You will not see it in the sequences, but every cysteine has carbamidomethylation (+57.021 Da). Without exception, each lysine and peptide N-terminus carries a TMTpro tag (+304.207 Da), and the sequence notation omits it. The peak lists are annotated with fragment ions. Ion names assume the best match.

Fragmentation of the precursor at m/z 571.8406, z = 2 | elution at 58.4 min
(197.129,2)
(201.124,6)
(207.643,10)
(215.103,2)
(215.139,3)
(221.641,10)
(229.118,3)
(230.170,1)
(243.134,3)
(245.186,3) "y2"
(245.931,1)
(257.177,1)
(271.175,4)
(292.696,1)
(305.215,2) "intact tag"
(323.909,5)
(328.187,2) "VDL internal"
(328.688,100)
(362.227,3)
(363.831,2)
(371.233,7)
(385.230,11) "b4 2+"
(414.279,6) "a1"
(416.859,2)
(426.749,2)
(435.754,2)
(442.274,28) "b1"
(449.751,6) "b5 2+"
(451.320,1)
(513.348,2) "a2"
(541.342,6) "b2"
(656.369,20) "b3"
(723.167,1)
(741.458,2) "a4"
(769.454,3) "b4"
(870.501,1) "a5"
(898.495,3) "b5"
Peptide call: HVDLEIL
ID confidence: probable
Alternatives: -
PTMs: only the fixed ones
Chemical formula: C46[13C]7H88N10[15N]2O15
Theoretical neutral mass: 1141.6668 Da
Precursor error: -0.1 ppm
Share of listed intensity explained: 36%
Bonds covered: 5 of 6
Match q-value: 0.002
Taxon: Rattus norvegicus
Order not fixed by the main ion series: none

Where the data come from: The sample analysed here came from Rattus norvegicus. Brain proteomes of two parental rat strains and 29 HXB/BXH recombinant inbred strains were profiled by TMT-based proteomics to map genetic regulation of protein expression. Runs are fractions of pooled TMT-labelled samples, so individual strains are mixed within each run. Experimental condition: material: whole brain. The protein sample was treated with trypsin for digestion. Instrument: Orbitrap Fusion (fragmentation by HCD).